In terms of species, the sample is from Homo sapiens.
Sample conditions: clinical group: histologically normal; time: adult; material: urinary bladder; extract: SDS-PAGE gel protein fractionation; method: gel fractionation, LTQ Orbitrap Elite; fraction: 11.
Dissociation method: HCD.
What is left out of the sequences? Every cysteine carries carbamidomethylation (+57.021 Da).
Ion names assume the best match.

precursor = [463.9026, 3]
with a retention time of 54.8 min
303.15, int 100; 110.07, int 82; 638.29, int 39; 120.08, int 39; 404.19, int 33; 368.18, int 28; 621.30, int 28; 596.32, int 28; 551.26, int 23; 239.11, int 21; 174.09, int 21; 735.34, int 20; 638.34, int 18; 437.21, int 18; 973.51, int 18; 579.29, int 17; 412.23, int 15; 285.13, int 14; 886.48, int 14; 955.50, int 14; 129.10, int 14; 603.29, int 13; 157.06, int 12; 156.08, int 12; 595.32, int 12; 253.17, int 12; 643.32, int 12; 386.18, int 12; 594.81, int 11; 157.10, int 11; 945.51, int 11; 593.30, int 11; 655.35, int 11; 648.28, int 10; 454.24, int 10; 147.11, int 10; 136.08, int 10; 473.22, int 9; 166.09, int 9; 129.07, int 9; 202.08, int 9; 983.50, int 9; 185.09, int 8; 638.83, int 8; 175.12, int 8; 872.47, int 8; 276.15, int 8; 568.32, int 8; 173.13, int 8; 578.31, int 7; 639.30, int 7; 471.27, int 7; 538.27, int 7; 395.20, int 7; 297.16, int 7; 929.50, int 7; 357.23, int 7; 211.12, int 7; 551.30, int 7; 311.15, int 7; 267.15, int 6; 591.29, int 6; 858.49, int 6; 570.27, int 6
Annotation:
y1	166.09
y2	303.15
y3	404.19
y4	551.26
y5	638.29
y6	735.34
y6^2	368.18
y9^2	538.27
y10^2	594.81
b2	202.08
b4	471.27
b5	568.32
b6	655.35
y2-H2O	285.13
y3-H2O	386.18
b3-H2O	297.16
b4-NH3	454.24
b5-NH3	551.30
b5-NH3^2	276.15
a2	174.09
internal PS-CO	157.10
internal PS	185.09
internal TH-CO	211.12
internal TH	239.11
internal SLR	357.23
internal SFTH	473.22
internal PSFTH	570.27
Imm-H	110.07
Imm-F	120.08
y10^2+i	595.32
Ranking:
1) NSLRPSPSFTHF - 99%
PTMs: none; Formula: C63H92N18O18; Error: +1.6 ppm; Source protein: Prostaglandin G/H synthase 1 (PTGS1, P23219); Residues: 79-90; Taxon: Homo sapiens; Neutral mass: 1388.686 Da